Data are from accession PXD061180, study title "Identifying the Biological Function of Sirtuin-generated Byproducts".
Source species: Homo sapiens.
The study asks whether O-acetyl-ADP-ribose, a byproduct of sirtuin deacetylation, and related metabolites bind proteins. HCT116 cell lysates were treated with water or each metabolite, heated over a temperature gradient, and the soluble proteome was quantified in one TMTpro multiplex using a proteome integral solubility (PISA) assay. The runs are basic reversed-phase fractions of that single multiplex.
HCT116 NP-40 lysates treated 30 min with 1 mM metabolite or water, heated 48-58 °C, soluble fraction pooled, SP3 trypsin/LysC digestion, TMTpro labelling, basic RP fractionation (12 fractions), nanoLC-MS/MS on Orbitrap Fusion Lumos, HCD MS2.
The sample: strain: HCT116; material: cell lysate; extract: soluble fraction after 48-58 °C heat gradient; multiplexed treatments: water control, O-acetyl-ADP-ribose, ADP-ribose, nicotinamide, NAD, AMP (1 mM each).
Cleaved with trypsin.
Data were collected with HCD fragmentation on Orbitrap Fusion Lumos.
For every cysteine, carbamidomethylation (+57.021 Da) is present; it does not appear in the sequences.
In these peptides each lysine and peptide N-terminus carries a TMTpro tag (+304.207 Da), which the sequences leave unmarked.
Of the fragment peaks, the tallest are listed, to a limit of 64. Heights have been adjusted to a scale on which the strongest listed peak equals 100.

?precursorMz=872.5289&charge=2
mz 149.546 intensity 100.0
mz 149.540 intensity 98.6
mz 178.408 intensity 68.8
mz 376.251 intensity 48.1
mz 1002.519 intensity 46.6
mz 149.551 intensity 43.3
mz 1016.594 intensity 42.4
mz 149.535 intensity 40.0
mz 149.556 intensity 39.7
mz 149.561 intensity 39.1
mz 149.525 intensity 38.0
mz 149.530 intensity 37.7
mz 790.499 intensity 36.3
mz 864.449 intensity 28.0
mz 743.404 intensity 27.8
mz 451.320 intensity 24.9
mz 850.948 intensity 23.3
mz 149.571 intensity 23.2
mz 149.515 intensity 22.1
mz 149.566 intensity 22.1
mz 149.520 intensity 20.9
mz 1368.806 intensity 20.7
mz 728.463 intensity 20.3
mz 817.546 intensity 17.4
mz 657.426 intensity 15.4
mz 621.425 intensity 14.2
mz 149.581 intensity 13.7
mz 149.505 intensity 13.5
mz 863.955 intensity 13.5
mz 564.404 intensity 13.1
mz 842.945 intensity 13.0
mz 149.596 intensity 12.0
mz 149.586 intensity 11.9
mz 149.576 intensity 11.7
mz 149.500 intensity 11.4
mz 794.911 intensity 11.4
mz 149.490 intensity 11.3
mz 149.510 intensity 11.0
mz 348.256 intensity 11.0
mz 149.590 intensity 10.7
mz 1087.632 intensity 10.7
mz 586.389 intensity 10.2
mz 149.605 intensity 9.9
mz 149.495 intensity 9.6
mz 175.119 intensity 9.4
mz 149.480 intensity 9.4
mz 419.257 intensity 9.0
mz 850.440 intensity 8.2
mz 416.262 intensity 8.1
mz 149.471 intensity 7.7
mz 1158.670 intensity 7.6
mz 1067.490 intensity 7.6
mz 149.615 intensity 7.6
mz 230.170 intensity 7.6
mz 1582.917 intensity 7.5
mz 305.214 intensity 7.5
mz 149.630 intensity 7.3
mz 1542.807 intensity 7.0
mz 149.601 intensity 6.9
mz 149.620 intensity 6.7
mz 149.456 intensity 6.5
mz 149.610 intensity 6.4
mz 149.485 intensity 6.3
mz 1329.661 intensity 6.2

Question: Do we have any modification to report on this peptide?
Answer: No.

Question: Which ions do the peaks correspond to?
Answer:
305.214,tag ion
348.256,a1
376.251,b1
451.320,y1
564.404,y2
586.389,b3
657.426,b4
728.463,b5
790.499,y4
1016.594,y6
1087.632,y7
1158.670,y8
1368.806,y10

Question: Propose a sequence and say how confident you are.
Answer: {"APIAAPEPELK": "near certain, 99%"}
Another precursor seems to contribute: NPNGYCGLGGTGVSCPVGIK (3+, m/z 872.46): y3 621.425, y5 817.546, b5 850.440, b7 1067.490